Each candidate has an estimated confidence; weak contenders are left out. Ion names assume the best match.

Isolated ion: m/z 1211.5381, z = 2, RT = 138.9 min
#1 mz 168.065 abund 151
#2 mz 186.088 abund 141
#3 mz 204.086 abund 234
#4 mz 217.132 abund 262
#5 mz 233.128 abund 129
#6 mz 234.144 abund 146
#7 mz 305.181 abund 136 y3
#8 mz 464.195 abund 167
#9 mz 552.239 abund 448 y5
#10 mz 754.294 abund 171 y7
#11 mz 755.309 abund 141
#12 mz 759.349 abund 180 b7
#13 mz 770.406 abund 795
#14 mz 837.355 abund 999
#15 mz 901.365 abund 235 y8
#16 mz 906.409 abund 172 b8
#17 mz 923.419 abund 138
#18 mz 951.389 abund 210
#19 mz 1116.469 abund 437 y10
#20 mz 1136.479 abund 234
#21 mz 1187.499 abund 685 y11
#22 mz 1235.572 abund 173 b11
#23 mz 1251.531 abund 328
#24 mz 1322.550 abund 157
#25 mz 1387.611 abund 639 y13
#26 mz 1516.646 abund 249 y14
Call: IKSGEEDFESLASQFSDC(cam)SSAK [90%]
PTMs: carbamidomethylation on C18 | Elemental formula: C101H156N26O41S | Calculated mass: 2421.0642 Da | Precursor error: -1.1 ppm | Bonds covered: 9 of 21 | Neutral mass: 2421.062 Da | Residues whose order the peaks leave open: I1-D7, S10-L11, S13-Q14, S16-D17, C18-S19, S20-K22

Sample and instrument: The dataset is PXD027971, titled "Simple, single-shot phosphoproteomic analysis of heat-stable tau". The study covers Macaca mulatta and Rattus norvegicus. Cleaved with trypsin. The measurements were made on Q Exactive.